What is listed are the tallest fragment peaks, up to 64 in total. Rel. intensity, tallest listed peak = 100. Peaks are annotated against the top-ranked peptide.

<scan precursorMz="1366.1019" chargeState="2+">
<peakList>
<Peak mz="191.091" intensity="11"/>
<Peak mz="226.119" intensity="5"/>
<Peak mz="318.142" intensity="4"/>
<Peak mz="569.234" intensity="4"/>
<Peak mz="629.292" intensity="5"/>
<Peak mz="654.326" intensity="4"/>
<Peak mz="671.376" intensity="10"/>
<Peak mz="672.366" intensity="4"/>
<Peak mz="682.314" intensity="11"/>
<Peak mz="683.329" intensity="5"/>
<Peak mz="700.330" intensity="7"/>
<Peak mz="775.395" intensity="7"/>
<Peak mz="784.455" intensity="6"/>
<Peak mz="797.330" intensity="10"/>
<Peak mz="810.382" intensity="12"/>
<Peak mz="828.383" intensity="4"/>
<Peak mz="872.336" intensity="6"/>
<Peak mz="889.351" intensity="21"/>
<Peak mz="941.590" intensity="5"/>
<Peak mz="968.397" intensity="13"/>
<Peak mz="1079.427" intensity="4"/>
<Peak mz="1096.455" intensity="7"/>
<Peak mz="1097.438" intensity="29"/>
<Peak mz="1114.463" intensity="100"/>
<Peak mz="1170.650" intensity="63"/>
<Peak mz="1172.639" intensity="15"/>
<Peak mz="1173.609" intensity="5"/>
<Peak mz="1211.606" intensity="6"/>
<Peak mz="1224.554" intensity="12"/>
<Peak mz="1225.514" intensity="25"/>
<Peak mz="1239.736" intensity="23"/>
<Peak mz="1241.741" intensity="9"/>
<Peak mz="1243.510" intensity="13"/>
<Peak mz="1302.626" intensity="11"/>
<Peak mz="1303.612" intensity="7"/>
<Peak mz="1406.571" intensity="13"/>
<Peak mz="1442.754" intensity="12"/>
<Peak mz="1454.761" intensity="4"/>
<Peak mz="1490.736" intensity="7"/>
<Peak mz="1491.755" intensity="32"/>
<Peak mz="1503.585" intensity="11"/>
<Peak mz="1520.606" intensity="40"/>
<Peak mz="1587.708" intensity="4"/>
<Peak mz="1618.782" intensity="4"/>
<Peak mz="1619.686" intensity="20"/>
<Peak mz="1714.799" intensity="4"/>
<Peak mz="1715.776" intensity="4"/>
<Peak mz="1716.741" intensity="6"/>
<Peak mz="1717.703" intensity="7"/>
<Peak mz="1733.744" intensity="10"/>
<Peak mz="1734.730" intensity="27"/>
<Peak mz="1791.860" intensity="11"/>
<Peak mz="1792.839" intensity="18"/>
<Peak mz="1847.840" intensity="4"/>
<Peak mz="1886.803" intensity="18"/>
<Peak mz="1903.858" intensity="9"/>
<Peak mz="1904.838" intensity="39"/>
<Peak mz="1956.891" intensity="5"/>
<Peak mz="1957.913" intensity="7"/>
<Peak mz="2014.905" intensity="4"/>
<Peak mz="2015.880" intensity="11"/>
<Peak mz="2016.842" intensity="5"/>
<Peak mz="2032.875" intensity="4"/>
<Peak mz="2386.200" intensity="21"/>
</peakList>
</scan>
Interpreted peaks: y3 +GNQ 318.142, y8 889.351, y10 +PQ 1114.463, y11 +E 1243.510, y12 +Y 1406.571, y13 +N 1520.606, y14 +V 1619.686, y15 +N 1733.744, b9 700.330, b10 +Q 828.383, b14 1211.606, b18 1714.799, y10-H2O 1096.455, y10-NH3 1097.438, y13-NH3 1503.585, y17-NH3 1886.803, b8-H2O 569.234, b9-H2O 682.314, b10-H2O 810.382, int PQ 226.119
Best match: GAAGN[Deamidated]GTGLQGLNVNYEPQHSMSEGNQ - 0.90
PTMs: deamidation on N5
Elemental formula: C111H171N35O44S
Error: -1.7 ppm
Matched intensity: 40%
Cleavages seen: 11 of 26
Source protein: Sporulation initiation inhibitor protein Soj (soj1, A0ABY3Z339)
Organism: Streptomyces rimosus

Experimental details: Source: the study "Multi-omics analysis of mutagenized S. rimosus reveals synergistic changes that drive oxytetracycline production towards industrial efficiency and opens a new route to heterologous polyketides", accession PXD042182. In terms of species, the sample is from Streptomyces rimosus subsp. rimosus. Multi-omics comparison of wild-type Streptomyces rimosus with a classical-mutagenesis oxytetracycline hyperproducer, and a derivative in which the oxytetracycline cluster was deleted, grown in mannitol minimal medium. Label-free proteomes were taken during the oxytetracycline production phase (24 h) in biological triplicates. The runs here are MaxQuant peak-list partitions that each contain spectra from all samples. Conditions of this sample: material: cells. Enzyme: trypsin. What were the spectra measured on? Q Exactive HF. The software merged each recognised isotope cluster into one peak at charge 1.